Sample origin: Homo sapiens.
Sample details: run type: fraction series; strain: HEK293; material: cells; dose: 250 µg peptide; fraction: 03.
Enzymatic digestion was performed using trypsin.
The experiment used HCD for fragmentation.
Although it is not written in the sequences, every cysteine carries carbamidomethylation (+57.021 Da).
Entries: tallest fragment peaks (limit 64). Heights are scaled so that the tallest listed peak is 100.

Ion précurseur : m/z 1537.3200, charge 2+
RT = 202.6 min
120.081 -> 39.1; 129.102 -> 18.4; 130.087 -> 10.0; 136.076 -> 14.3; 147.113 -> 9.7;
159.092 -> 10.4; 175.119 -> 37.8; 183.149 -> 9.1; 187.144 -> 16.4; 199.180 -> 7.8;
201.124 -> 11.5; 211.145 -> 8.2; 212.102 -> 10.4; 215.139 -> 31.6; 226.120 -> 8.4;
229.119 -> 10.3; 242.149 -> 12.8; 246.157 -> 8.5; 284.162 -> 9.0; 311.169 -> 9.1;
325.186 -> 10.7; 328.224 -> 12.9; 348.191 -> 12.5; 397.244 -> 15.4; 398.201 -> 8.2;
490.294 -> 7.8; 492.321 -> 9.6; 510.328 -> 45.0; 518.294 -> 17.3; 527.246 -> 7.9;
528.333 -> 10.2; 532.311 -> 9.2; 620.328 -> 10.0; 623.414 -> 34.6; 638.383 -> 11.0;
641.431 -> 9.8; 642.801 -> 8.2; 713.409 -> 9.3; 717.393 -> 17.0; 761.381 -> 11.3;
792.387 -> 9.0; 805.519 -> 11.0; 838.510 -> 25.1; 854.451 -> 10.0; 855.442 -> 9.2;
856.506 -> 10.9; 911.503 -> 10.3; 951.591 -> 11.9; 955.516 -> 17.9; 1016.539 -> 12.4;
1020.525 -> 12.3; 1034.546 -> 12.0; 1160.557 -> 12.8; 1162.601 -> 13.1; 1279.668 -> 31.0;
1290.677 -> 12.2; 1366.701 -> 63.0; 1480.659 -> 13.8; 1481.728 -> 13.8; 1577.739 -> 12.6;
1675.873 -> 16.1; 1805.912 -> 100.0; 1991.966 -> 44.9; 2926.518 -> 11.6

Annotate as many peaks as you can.
147.113 -> y1 +K, 717.393 -> y6, 854.451 -> y7 +H, 955.516 -> y8 +T, 1279.668 -> y11 +PLN, 1366.701 -> y12 +S, 1481.728 -> y13 +D, 1805.912 -> y16 +PNI, 1991.966 -> y18 +GE, 215.139 -> b2 +TI, 328.224 -> b3 +L, 528.333 -> b5 +LS, 641.431 -> b6 +I, 856.506 -> b8 +QS, 129.102 -> y1-H2O, 130.087 -> y1-NH3, 510.328 -> b5-H2O, 623.414 -> b6-H2O, 838.510 -> b8-H2O, 951.591 -> b9-H2O, 187.144 -> a2, 183.149 -> internal-PL-CO, 201.124 -> internal-LS, 211.145 -> internal-PL, 212.102 -> internal-PN, 229.119 -> internal-ID, 242.149 -> internal-IQ, 325.186 -> internal-PNI, 527.246 -> internal-PNIDS, 159.092 -> imm(W)

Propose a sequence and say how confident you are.
TILLSIQSLLGEPNIDSPLNTHAAELWK
ID confidence: 98%

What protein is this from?
Ubiquitin-conjugating enzyme E2 C (UBE2C, O00762), residues 130 to 157.

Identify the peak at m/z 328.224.
m/z: 328.224 | Ion: b3 | Description: the first 3 residues (TIL), charge 1+

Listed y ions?
y1, y6, y7, y8, y11, y12, y13, y16 and y18.